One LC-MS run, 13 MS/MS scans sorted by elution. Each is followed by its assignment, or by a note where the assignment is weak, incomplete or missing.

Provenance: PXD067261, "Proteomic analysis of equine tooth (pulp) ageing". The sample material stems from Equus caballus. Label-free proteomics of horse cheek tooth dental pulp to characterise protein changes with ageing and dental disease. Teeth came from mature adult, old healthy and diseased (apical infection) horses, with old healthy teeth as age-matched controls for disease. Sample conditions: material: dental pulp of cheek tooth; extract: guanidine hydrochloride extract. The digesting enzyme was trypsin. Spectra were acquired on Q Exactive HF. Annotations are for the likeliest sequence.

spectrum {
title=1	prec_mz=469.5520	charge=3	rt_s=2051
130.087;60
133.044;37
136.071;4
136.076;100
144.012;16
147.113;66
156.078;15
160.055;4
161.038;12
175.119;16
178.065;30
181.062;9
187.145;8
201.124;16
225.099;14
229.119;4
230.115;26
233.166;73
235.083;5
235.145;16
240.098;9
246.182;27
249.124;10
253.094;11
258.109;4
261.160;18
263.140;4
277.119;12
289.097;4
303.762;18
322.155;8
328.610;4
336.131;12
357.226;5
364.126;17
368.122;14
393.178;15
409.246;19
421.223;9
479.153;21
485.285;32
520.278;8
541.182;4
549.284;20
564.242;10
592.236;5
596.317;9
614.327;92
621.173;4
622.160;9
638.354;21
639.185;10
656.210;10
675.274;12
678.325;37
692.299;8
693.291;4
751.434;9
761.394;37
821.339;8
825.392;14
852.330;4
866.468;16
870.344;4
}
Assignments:
immonium Y	136.08
y1	147.11
y1-NH3	130.09
a1	133.04
y2	246.18
y5	638.35
y3	409.25
y7	866.47
TQY internal	393.18
N[+0.9840]HD internal	368.12
b5	656.21
b5-NH3	639.19
y6	751.43
y4-NH3	520.28
b2	289.10
b7	870.34
b7-H2O	852.33
b5++	328.61
b4	541.18
Putative peptide: C[+57.0215]QN[+0.9840]HDLTQYVK
Confidence: strong
Explained intensity: 37% | Residues the ladder does not order: C1-Q2, N3-H4

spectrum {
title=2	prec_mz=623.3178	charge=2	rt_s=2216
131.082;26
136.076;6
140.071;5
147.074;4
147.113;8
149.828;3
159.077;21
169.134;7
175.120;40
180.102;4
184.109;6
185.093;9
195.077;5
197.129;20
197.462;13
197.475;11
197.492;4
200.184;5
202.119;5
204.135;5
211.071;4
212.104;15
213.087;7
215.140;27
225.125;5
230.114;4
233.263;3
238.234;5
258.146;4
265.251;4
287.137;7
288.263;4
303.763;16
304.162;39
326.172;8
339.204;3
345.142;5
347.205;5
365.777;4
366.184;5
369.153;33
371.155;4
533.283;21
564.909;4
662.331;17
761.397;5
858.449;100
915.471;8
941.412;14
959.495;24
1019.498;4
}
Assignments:
y7	858.45
y1	175.12
a2	131.08
y8	959.50
b2	159.08
y4	533.28
PV internal	197.13
y5	662.33
QT-H2O internal	212.10
PVE internal	326.17
b3	287.14
PV-CO internal	169.13
y6	761.40
y3	347.21
QT-CO internal	202.12
QT internal	230.11
b4-NH3	371.16
Putative peptide: SAQTPVEWTAR
Confidence: very strong
Explained intensity: 54% | Termini: one end was not made by the enzyme | Residues the ladder does not order: S1-A2, T9-A10

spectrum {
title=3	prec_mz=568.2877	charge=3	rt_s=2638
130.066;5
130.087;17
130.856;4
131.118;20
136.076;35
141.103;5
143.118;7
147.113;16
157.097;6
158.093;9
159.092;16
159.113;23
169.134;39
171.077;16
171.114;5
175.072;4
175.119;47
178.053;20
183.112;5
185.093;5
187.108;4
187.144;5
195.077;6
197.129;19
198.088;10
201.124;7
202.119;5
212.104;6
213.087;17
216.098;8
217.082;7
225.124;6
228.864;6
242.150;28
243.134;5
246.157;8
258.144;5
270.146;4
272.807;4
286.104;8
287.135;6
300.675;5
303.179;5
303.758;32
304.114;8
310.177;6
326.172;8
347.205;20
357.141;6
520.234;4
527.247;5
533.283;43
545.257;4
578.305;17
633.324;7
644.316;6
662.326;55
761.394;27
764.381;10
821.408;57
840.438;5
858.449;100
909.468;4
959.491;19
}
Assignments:
y7	858.45
y5	662.33
y1	175.12
y4	533.28
PV-CO internal	169.13
b2	242.15
y6	761.39
y3	347.21
y8	959.49
PV internal	197.13
immonium W	159.09
y1-NH3	158.09
TN[+0.9840]S-H2O internal	286.10
TN[+0.9840]S internal	304.11
y2	246.16
b3-NH3	326.17
TN[+0.9840] internal	217.08
b2-NH3	225.12
y5-H2O	644.32
SAQ internal	287.14
b5-H2O	527.25
y7-H2O	840.44
b5	545.26
Putative peptide: LQTN[+0.9840]SAQTPVEWTAR
Confidence: moderate
Runners-up: LQ[+0.9840]TNSAQTPVEWTAR (very weak)

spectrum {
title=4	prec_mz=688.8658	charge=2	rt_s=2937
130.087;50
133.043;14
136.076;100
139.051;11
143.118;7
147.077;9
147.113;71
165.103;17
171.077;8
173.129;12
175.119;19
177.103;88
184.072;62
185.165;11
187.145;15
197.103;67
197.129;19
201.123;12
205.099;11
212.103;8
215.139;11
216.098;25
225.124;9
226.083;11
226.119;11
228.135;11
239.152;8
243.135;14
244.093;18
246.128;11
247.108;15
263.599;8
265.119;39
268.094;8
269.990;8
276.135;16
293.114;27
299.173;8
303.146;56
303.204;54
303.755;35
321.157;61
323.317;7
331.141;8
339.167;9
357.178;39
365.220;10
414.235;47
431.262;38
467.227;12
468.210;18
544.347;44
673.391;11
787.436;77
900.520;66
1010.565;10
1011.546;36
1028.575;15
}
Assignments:
y7	787.44
y1	147.11
y8	900.52
b3-H2O	184.07
y3	303.20
y1-NH3	130.09
y4-NH3	414.24
y5	544.35
LNQ[+0.9840] internal	357.18
y4	431.26
y9-NH3	1011.55
y9	1028.58
y6	673.39
b4-H2O	331.14
LQG internal	299.17
Putative peptide: GSGFQLNQ[+0.9840]LQGVK
Confidence: moderate
Runners-up: GSGFQLN[+0.9840]QLQGVK (very weak)

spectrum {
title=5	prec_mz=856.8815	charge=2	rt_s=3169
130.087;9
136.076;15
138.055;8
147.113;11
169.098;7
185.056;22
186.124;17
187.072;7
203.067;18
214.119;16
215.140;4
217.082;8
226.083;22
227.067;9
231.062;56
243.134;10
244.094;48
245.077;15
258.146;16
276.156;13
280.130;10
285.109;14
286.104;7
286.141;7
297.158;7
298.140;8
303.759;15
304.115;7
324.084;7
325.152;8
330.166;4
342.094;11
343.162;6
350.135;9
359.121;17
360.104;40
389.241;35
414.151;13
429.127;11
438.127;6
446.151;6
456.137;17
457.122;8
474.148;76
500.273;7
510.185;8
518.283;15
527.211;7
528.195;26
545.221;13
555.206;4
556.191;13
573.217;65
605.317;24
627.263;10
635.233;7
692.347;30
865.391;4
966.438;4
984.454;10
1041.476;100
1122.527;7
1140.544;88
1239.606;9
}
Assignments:
y9	1041.48
y10	1140.54
b4	474.15
b5	573.22
b2	231.06
EN internal	244.09
b3	360.10
y3	389.24
y6	692.35
y5	605.32
EN-H2O internal	226.08
a2	203.07
b4-H2O	456.14
N[+0.9840]EN internal	359.12
NV-CO internal	186.12
NV internal	214.12
y2-H2O	258.15
N[+0.9840]E internal	245.08
y4	518.28
immonium Y	136.08
y2	276.16
b5-NH3	556.19
a5	545.22
b3-H2O	342.09
y1	147.11
y8	984.45
EL internal	243.13
GEY internal	350.14
N[+0.9840]E-H2O internal	227.07
y1-NH3	130.09
y11	1239.61
ENV-H2O internal	325.15
b4-NH3	457.12
SE internal	217.08
y4-H2O	500.27
y10-H2O	1122.53
VGE internal	286.14
GE internal	187.07
SSE-H2O internal	286.10
SSE internal	304.12
a4	446.15
ENV internal	343.16
SEL internal	330.17
y8-H2O	966.44
b5-H2O	555.21
EL-CO internal	215.14
Putative peptide: DN[+0.9840]ENVVGEYSSELEK
Confidence: very strong
Explained intensity: 83% | Residues the ladder does not order: D1-N2, E8-Y9

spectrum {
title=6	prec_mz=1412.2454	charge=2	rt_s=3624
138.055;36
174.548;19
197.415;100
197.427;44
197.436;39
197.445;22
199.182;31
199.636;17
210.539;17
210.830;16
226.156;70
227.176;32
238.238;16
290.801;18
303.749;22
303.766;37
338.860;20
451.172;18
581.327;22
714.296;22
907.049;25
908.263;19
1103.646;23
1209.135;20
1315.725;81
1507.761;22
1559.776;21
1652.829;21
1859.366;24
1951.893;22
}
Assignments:
y12	1315.73
b2	227.18
a2	199.18
y10	1103.65
y5	581.33
PKEDED internal	714.30
b13	1507.76
y14	1559.78
Putative peptide: LLELDPLPKEDEDPDTPKPVSFTVK with an M+1 precursor
Confidence: weak

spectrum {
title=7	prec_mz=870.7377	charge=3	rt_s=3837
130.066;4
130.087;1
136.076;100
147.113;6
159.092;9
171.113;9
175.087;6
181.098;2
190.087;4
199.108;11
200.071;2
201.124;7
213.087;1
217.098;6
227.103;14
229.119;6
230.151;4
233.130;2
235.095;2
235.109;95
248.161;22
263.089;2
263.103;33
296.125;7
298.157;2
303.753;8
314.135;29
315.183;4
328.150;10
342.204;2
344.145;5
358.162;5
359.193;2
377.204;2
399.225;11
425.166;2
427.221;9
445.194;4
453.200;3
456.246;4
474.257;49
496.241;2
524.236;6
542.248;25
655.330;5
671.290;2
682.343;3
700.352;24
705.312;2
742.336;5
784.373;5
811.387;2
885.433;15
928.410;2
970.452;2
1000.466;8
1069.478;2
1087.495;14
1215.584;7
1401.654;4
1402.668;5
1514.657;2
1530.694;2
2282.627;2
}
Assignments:
immonium Y	136.08
a2	235.11
y4	474.26
b2	263.10
PTD internal	314.14
PTDID internal	542.25
y6	700.35
y2	248.16
y8	885.43
PE internal	227.10
y10	1087.50
PT internal	199.11
PET internal	328.15
PTDI internal	427.22
immonium W	159.09
PT-CO internal	171.11
y9	1000.47
y11	1215.58
PTD-H2O internal	296.13
y4-NH3++	229.12
y1	147.11
DIE internal	358.16
DID internal	344.15
PTDIDI internal	655.33
y2-H2O	230.15
TDID internal	445.19
WK internal	315.18
y4-H2O	456.25
PEPE internal	453.20
y6-H2O	682.34
PT-H2O internal	181.10
y3	377.20
y7-NH3	811.39
y10-H2O	1069.48
y3-H2O	359.19
IDI internal	342.20
y1-NH3	130.09
Putative peptide: DFYPTDIDIEWKSN[+0.9840]GQPEPETK
Confidence: very strong
Explained intensity: 85% | Residues the ladder does not order: D1-F2, Y3-W11, G15-Q16, P17-E18

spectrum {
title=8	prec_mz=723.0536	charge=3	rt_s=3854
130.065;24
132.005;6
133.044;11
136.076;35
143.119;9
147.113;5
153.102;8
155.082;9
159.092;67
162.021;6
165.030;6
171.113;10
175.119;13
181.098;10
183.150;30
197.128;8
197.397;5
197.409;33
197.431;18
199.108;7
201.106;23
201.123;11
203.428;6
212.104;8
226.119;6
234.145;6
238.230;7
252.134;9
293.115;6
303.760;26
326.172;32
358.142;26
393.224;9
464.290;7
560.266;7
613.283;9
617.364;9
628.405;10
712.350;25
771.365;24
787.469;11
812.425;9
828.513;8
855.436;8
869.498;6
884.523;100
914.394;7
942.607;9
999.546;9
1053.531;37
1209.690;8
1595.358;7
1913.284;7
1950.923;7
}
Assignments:
y8	884.52
immonium W	159.09
PLD internal	326.17
b8	771.37
y1	175.12
y7	787.47
y5	617.36
y9	999.55
y11	1209.69
b6	560.27
b2-H2O	226.12
Putative peptide: KN[+0.9840]ATGSPNWPLDPGLEVTLR with an M+1 precursor
Confidence: weak
Runners-up: KNATGSPNWPLDPGLEVTLR with an M+2 precursor (very weak); KNATGSPN[+0.9840]WPLDPGLEVTLR with an M+1 precursor (very weak)

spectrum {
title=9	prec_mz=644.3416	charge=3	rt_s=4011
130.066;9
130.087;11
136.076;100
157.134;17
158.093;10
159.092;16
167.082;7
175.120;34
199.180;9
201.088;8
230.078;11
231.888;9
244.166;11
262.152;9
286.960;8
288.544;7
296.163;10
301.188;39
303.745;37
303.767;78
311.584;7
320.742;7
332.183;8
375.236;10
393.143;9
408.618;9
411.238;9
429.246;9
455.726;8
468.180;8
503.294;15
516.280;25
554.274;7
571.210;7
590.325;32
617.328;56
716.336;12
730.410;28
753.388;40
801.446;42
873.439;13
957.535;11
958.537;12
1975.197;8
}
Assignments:
y6	617.33
y8	801.45
y3	301.19
y7	730.41
y5	516.28
immonium W	159.09
PPTFSW internal	716.34
y10 iso1	958.54
y2	244.17
y10	957.54
y1-NH3	130.09
TPP internal	296.16
y4-H2O	411.24
y4	429.25
Putative peptide: GTPPTFSWVGVALTSQGPK with an M+1 precursor
Confidence: strong
Explained intensity: 35% | Residues the ladder does not order: G1-V9, G10-V11, P18-K19

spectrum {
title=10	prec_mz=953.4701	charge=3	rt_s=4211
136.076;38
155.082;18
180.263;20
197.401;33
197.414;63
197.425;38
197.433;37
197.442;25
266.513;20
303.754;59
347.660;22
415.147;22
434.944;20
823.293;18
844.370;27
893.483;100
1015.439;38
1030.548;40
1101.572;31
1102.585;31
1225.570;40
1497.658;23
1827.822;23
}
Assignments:
y9	893.48
b13	1225.57
y10	1030.55
b11	1015.44
y11	1101.57
b8	844.37
Putative peptide: RGGIC[+57.0215]QGDGGGPLVC[+57.0215]DGVAHGVASFSLGR with an M+2 precursor
Confidence: weak

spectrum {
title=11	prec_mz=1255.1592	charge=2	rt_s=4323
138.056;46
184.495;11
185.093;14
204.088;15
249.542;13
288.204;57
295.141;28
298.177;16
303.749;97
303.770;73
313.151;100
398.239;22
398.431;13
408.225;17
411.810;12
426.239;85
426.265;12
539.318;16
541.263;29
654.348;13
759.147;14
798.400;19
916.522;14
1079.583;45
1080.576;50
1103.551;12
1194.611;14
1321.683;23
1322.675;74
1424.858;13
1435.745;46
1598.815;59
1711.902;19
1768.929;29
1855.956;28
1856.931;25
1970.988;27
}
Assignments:
PSQ internal	313.15
b4	426.24
y12	1322.68
y14	1598.82
y2	288.20
y13	1435.75
y9	1079.58
y16	1768.93
PSQID internal	541.26
PSQ-H2O internal	295.14
y17	1855.96
y18	1970.99
a4	398.24
y15	1711.90
b8	798.40
b4-H2O	408.23
b5	539.32
b3	298.18
y8	916.52
y10	1194.61
PS internal	185.09
b6	654.35
Putative peptide: IPSQIDSGLYLGAN[+0.9840]YLTATQNLR
Confidence: strong
Runners-up: IPSQIDSGLYLGANYLTATQN[+0.9840]LR (very weak)
Explained intensity: 64% | Residues the ladder does not order: I1-S3, G12-A13, L16-N21, L22-R23

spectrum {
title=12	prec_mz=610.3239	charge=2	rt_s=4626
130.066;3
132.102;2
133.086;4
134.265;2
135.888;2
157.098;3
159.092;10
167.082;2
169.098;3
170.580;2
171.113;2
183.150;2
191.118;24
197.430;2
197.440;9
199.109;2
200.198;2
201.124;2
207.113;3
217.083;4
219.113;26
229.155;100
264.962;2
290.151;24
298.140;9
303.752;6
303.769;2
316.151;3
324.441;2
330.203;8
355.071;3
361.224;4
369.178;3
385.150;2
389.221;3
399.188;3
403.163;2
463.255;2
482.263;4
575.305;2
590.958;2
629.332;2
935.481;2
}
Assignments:
y2	229.16
b2	219.11
b3	290.15
a2	191.12
immonium W	159.09
SEV-H2O internal	298.14
y3	330.20
a4	361.22
SE internal	217.08
SEV internal	316.15
b4	389.22
WSE-H2O internal	385.15
AV internal	171.11
b5	575.31
y1	132.10
TP internal	199.11
WSE internal	403.16
VT internal	201.12
Putative peptide: AFAVWSEVTPL
Confidence: very strong
Explained intensity: 76% | Termini: one end was not made by the enzyme | Residues the ladder does not order: A1-F2, S6-V8

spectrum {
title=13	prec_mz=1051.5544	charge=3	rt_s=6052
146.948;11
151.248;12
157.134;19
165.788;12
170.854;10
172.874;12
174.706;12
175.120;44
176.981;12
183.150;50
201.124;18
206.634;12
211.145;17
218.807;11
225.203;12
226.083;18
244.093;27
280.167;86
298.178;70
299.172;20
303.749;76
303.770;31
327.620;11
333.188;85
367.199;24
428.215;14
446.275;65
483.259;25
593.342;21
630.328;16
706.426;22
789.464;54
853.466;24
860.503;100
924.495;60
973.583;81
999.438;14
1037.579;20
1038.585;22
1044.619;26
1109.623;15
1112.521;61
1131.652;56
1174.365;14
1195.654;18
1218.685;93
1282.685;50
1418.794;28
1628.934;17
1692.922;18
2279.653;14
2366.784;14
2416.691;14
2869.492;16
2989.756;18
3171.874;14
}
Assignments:
y8-CH4SO	860.50
y12-CH4SO	1218.69
ISP-H2O internal	280.17
y3	333.19
y9-CH4SO	973.58
ISP internal	298.18
y4	446.28
b11	1112.52
y8	924.50
y11-CH4SO	1131.65
y7-CH4SO	789.46
y12	1282.69
y1	175.12
y10-CH4SO	1044.62
PTGNI internal	483.26
y7	853.47
y6	706.43
y9 iso1	1038.59
y5	593.34
b3	299.17
y9	1037.58
a2	157.13
y11	1195.65
y16-CH4SO	1628.93
PTGNIF internal	630.33
b10	999.44
b4	428.22
Putative peptide: ALNESDPTGNIFISPLSISSALAM[+15.9949]IFLGTR with an M+1 precursor
Confidence: very strong
Explained intensity: 68% | Residues the ladder does not order: A1-N3, S5-N10, F12-I18, S20-A21, G28-T29